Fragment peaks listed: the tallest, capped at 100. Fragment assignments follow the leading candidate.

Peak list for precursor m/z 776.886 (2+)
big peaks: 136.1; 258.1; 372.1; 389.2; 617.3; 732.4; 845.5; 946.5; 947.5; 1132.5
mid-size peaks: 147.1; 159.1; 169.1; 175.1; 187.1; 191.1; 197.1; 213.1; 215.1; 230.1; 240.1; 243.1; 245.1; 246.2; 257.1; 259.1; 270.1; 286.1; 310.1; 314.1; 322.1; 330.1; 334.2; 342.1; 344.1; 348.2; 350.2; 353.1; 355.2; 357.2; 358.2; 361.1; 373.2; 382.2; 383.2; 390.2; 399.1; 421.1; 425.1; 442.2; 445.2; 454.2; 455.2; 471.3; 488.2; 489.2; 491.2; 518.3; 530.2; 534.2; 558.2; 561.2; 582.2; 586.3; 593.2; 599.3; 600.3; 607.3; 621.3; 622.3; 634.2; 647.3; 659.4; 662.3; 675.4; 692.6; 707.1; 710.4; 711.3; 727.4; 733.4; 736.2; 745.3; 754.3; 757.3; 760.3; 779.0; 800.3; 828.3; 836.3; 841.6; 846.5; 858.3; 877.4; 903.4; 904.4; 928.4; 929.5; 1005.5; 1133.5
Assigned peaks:
- 147.1: y1 +K
- 389.2: y3 +NQ
- 488.2: y4 +V
- 617.3: y5 +E
- 732.4: y6 +D
- 845.5: y7 +L
- 946.5: y8 +T
- 1132.5: y9 +W
- 258.1: b3 +SGL
- 421.1: b4 +Y
- 607.3: b5 +W
- 257.1: y2-H2O
- 372.1: y3-NH3
- 600.3: y5-NH3
- 828.3: y7-NH3
- 928.4: y8-H2O
- 240.1: b3-H2O
- 230.1: a3
- 136.1: imm. Y
- 159.1: imm. W
- 390.2: y3 isotope
- 733.4: y6 isotope
- 846.5: y7 isotope
- 947.5: y8 isotope
- 1133.5: y9 isotope
Top candidate: SGLYWTLDEVNQK (0.99)
Modified residues: none
Calculated mass: 1551.7569 Da
Cleavages seen: 9 of 12
Protein: Glutamate dehydrogenase (Tery_4311, Q10WR8)
Protein positions: 365-377
Neutral mass: 1551.757 Da
Order not fixed by the main ion series: S1-L3, N11-Q12

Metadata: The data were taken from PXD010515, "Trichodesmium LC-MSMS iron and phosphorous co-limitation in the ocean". The sample originates from Trichodesmium erythraeum IMS101. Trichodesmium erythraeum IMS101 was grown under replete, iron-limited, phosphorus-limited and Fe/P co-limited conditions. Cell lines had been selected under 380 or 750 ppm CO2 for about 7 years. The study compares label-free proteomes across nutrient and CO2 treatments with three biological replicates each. Sample conditions: strain: IMS101. The peptides come from proteins digested with trypsin. Analysis was carried out on Orbitrap Fusion. Expect fragment mass errors of up to 0.5 m/z.